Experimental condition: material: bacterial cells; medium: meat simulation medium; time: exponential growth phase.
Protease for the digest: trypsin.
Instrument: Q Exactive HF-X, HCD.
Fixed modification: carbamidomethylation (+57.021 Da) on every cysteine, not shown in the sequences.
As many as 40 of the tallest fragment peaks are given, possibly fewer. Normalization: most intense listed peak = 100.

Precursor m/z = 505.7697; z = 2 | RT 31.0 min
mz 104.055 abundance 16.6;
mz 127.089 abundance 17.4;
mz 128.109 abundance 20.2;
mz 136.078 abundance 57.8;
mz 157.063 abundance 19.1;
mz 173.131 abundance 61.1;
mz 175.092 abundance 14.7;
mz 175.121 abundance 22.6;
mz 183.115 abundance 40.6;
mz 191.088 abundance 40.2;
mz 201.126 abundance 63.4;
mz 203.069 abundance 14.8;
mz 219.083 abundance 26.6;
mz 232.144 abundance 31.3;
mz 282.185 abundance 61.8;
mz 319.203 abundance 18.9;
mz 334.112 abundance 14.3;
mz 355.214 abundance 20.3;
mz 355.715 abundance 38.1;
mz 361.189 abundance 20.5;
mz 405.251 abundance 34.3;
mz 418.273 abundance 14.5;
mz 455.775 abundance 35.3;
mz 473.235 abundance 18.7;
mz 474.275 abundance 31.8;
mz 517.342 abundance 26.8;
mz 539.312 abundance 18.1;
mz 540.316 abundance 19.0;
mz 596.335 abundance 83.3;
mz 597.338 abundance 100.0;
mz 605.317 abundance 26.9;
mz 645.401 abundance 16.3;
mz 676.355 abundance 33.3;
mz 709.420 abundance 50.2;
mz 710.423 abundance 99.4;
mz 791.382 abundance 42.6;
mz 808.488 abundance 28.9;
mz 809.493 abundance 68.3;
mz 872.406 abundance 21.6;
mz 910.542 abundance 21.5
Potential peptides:
1. SDYQVVTAK 0.99
Molecular formula: C44H71N11O16
Monoisotopic mass: 1009.5080 Da
Bonds covered: 5 of 8
Neutral mass: 1009.525 Da
Order taken from the database: S1-D2, T7-K9
Ion assignments:
  319.20 y3
  418.27 y4
  517.34 y5
  645.40 y6
  203.07 b2
  201.13 y2-NH3
  136.08 Imm-Y
Apparently also in the isolation window: M(ox)ADAMIEGR/2 at m/z 505.23, with y1 175.12, b2 219.08, y2 232.14, b3 334.11, y3 361.19, y4 474.28, y5 605.32, y6 676.36, y7 791.38